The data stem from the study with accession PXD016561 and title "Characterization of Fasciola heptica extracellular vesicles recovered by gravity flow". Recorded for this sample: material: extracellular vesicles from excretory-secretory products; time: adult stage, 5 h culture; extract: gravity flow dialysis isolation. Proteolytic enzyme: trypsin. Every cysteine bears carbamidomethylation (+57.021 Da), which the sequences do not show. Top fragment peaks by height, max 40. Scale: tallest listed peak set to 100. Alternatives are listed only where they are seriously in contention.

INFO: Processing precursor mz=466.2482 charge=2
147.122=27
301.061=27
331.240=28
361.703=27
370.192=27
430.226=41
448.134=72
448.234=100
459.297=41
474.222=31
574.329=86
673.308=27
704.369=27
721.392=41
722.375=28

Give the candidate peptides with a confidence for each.
- [Gln->pyro-Glu]-QVFDQAIK, probability 0.99

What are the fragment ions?
331.24 -> y3 | 459.30 -> y4 | 574.33 -> y5 | 721.39 -> y6 | 704.37 -> y6-NH3

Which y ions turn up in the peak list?
y3, y4, y5 and y6.

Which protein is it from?
Rho GTP binding protein RhoG (D915_007859, A0A4E0R1X0), residues 170 to 177.

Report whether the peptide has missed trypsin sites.
Missed cleavages: none.